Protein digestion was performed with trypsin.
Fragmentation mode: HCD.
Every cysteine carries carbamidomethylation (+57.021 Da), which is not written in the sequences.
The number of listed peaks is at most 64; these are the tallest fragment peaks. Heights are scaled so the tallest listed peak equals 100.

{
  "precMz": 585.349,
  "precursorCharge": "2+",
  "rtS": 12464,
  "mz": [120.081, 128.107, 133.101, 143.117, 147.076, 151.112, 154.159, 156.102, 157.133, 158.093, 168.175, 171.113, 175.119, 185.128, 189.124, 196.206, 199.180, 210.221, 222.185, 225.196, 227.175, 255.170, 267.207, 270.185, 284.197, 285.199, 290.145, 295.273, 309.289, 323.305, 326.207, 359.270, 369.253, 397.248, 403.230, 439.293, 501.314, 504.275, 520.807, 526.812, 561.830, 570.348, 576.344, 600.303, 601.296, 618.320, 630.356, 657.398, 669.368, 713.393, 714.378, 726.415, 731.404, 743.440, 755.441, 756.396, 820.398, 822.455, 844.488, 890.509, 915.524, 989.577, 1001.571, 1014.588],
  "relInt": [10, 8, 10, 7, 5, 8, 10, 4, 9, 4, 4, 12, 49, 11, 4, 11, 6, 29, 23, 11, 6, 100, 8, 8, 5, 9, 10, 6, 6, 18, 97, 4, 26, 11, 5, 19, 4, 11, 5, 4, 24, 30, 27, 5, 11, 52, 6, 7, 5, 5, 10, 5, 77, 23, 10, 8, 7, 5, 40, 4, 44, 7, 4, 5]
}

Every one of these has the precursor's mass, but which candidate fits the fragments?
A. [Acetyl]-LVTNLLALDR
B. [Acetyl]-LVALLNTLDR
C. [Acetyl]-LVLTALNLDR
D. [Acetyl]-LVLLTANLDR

B, peptide [Acetyl]-LVALLNTLDR.

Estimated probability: 99%
Peaks accounted for: 128.107 is a1, 143.117 is int. VA-CO, 156.102 is b1, 157.133 is int. AL-CO, 158.093 is y1-NH3, 171.113 is int. VA, 175.119 is y1, 185.128 is int. AL, 227.175 is a2, 255.170 is b2, 284.197 is int. VAL, 290.145 is y2, 326.207 is b3, 403.230 is y3, 439.293 is b4, 504.275 is y4, 576.344 is p-H2O 2+, 600.303 is y5-H2O, 601.296 is y5-NH3, 618.320 is y5, 713.393 is y6-H2O, 714.378 is y6-NH3, 731.404 is y6, 844.488 is y7, 915.524 is y8, 1014.588 is y9